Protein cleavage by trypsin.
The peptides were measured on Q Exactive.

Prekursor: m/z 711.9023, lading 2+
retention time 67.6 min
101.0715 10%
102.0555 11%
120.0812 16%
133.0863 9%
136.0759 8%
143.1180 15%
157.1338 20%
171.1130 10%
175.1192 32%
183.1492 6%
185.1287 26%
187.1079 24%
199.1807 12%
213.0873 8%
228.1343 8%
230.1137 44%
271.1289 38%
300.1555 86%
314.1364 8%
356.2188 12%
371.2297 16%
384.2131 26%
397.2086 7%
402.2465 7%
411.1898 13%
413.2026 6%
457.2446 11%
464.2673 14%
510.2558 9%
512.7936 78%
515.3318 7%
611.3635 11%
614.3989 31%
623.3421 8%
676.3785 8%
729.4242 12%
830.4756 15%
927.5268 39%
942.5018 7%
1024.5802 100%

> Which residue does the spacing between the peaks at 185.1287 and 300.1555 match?
Difference 115.0268, in line with aspartate (D) (residue mass 115.0269).

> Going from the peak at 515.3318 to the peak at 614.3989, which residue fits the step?
The gap amounts to 99.0671; the matching residue is valine (V) at residue mass 99.0684.

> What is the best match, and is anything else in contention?
IADVPPTDVIVQR (99%)

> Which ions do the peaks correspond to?
101.0715	immonium Q
157.1338	a2
175.1192	y1
185.1287	b2
228.1343	int. VQ
300.1555	b3
314.1364	int. PTD
402.2465	y3
411.1898	int. PPTD
413.2026	int. PTDV
464.2673	y8(2+)
510.2558	int. PPTDV
512.7936	y9(2+)
515.3318	y4
614.3989	y5
623.3421	int. PPTDVI
729.4242	y6
830.4756	y7
927.5268	y8
1024.5802	y9

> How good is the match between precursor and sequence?
+1.6 ppm, based on a calculated m/z of 711.9012.

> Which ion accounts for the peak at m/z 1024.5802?
m/z 1024.5802 represents y9, namely the last 9 residues (PPTDVIVQR), charge 1+.